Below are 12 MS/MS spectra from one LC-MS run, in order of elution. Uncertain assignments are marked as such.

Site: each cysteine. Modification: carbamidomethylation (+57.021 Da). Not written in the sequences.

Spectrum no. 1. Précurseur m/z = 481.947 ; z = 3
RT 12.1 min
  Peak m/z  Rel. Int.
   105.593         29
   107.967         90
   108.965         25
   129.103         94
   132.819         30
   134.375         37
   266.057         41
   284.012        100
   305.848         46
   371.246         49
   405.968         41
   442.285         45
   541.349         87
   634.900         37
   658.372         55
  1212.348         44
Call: KTNTTASAKVAPVR, high, 90%
Fragment matches: {"371.246": "y3", "442.285": "y4", "541.349": "y5", "658.372": "y13++"}

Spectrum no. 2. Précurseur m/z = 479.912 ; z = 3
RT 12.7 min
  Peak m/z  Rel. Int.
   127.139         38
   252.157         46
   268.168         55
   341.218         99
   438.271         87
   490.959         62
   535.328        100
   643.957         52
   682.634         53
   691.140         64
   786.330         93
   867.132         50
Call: ESSGGEKEVPPPPK, low, 60%
Fragment matches: {"268.168": "y5++", "341.218": "y3", "438.271": "y4", "535.328": "y5", "786.330": "b8-H2O"}

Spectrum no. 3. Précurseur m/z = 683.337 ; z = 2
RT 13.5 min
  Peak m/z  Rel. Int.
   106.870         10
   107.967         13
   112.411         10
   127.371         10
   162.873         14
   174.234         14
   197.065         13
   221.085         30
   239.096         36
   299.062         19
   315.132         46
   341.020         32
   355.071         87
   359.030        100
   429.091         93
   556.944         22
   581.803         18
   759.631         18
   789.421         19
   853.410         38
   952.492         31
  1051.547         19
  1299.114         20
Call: DAQVVGM[+15.9949]TTTGAAK, low, 60%
Fragment matches: {"315.132": "b3", "581.803": "y12-NH3++", "853.410": "y9", "952.492": "y10", "1051.547": "y11"}

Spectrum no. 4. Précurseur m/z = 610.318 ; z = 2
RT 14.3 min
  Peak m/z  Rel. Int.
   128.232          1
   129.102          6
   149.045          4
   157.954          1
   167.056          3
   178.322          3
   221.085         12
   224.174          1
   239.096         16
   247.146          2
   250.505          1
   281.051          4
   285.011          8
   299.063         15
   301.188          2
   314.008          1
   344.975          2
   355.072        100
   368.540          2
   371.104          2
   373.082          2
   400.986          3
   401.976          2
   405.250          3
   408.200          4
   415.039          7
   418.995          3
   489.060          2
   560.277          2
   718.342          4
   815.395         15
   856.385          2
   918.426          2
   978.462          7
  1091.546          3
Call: KLYPPEDTTR, high, 90%
Fragment matches: {"224.174": "b2-H2O", "405.250": "b3", "408.200": "y7++", "718.342": "y6", "815.395": "y7", "978.462": "y8", "1091.546": "y9"}

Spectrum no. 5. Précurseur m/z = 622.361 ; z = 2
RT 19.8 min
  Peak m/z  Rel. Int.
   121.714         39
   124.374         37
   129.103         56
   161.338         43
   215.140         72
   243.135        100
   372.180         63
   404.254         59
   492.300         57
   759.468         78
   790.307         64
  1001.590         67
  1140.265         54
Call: LEEIEIIKEK, high, 90%
Fragment matches: {"129.103": "y1-H2O", "215.140": "a2", "243.135": "b2", "372.180": "b3", "404.254": "y3", "492.300": "y8-H2O++", "759.468": "y6", "1001.590": "y8"}

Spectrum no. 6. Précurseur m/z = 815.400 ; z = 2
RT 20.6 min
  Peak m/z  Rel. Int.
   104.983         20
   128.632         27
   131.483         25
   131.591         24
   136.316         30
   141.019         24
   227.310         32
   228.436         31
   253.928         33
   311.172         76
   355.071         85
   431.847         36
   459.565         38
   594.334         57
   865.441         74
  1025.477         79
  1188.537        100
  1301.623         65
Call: VTQLYCDGVGVQYK, high, 90%
Fragment matches: {"311.172": "b3-H2O", "594.334": "y5", "865.441": "y8", "1025.477": "y9", "1188.537": "y10", "1301.623": "y11"}

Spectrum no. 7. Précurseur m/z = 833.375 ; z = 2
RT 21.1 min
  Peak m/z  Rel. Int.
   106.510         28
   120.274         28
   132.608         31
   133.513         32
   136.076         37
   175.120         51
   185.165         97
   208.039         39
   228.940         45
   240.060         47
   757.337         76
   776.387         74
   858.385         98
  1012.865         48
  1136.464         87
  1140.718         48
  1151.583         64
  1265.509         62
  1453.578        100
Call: VLSTEDYTTCFSSR, high, 90%
Fragment matches: {"136.076": "Imm-Y", "175.120": "y1", "185.165": "a2", "757.337": "y6", "858.385": "y7", "1136.464": "y9", "1265.509": "y10", "1453.578": "y12"}

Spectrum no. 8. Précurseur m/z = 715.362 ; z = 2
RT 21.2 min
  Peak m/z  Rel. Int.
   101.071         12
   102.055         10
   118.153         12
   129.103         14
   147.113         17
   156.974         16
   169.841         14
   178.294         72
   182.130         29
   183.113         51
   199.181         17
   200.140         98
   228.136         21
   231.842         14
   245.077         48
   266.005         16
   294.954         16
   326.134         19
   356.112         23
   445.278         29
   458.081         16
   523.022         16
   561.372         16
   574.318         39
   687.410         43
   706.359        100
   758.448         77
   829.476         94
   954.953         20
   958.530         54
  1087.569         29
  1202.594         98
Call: QVDEEAALEQAVK, very high, 99%
Fragment matches: {"101.071": "a1", "102.055": "Imm-E", "129.103": "y1-H2O", "147.113": "y1", "200.140": "a2", "228.136": "b2", "245.077": "internal DE", "326.134": "b3-NH3", "445.278": "y4", "574.318": "y5", "687.410": "y6", "706.359": "precursor-H2O++", "758.448": "y7", "829.476": "y8", "958.530": "y9", "1087.569": "y10", "1202.594": "y11"}

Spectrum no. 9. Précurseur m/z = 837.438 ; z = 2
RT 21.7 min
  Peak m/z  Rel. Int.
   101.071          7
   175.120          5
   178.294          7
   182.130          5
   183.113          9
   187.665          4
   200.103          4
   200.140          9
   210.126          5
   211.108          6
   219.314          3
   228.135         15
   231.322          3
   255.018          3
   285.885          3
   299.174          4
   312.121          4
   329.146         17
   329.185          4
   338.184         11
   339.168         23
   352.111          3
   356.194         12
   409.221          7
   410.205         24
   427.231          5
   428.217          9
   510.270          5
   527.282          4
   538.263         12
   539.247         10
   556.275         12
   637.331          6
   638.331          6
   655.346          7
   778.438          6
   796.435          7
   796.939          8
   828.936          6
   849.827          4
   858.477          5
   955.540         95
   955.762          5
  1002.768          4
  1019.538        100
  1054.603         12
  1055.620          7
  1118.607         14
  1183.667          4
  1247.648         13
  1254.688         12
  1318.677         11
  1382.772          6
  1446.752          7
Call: QVQAEVPGSPIFVM[+15.9949]R, very high, 99%
Fragment matches: {"101.071": "a1", "175.120": "y1", "200.103": "internal QA", "200.140": "a2", "210.126": "b2-H2O", "211.108": "b2-NH3", "228.135": "b2", "299.174": "internal VQA", "329.146": "internal QAE", "338.184": "b3-H2O", "339.168": "b3-NH3", "356.194": "b3", "409.221": "b4-H2O", "410.205": "b4-NH3", "427.231": "b4", "428.217": "internal VQAE", "510.270": "y9++", "538.263": "b5-H2O", "539.247": "b5-NH3", "556.275": "b5", "637.331": "b6-H2O", "655.346": "b6", "778.438": "y6", "828.936": "precursor-NH3++", "955.540": "y9-CH4SO", "1019.538": "y9", "1054.603": "y10-CH4SO", "1118.607": "y10", "1247.648": "y11", "1254.688": "y12-CH4SO", "1318.677": "y12", "1446.752": "y13"}

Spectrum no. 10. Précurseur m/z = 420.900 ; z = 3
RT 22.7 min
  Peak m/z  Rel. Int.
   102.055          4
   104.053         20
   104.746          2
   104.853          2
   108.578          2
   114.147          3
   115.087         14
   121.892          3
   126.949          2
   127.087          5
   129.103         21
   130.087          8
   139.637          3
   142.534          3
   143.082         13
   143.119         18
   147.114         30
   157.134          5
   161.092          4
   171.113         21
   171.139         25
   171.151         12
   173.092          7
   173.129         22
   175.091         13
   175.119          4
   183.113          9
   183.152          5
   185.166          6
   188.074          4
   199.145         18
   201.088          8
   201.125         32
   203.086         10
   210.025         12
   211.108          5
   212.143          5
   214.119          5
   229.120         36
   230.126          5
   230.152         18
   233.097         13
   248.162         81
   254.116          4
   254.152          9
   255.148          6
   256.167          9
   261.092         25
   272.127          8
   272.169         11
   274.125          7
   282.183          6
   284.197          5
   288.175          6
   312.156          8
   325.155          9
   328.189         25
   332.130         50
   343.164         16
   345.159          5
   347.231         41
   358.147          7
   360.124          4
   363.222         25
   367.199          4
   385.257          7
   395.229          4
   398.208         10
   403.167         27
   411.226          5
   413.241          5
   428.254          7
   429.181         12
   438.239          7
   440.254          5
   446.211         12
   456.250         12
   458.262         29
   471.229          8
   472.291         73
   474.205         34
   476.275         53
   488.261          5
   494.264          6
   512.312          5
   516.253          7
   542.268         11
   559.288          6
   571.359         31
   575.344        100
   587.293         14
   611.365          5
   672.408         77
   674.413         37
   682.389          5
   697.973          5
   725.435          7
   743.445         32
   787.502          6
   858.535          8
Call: AAMEALVVEVTK, very high, 99%
Fragment matches: {"102.055": "Imm-E", "104.053": "Imm-M", "115.087": "a2", "129.103": "y1-H2O", "130.087": "y1-NH3", "143.082": "b2", "147.114": "y1", "230.126": "y4-NH3++", "230.152": "y2-H2O", "248.162": "y2", "274.125": "b3", "284.197": "internal ALV", "288.175": "y5++", "328.189": "internal VVE", "332.130": "internal AME", "347.231": "y3", "403.167": "b4", "413.241": "internal EALV", "446.211": "a5", "458.262": "y4-H2O", "474.205": "b5", "476.275": "y4", "575.344": "y5", "587.293": "b6", "674.413": "y6", "787.502": "y7", "858.535": "y8"}

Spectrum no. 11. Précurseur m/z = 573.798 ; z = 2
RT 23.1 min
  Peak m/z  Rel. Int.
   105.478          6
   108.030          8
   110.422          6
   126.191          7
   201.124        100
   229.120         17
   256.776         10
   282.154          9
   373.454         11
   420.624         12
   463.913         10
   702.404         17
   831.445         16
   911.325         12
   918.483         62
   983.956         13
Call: DLSEELEALK, high, 90%
Fragment matches: {"201.124": "a2", "229.120": "b2", "702.404": "y6", "831.445": "y7", "918.483": "y8"}

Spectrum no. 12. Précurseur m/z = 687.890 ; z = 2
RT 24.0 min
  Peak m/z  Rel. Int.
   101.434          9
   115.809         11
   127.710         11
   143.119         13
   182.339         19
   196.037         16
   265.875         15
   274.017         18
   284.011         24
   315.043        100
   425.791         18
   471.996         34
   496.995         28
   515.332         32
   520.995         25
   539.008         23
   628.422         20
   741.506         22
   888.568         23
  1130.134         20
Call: VANDSFLIGGLLR, high, 90%
Fragment matches: {"143.119": "a2", "515.332": "y5", "628.422": "y6", "741.506": "y7", "888.568": "y8"}

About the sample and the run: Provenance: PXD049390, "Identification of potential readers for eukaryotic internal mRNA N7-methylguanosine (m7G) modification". Species sampled: Homo sapiens. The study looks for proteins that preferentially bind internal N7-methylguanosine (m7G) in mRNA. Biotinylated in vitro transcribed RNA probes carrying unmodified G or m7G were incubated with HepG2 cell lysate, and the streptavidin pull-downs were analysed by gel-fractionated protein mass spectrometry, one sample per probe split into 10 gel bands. Experimental condition: strain: HepG2; material: cell lysate; extract: biotinylated RNA probe streptavidin pull-down; fraction: gel band 01. Peptides were generated by digestion with trypsin. Which instrument? Orbitrap Fusion Lumos.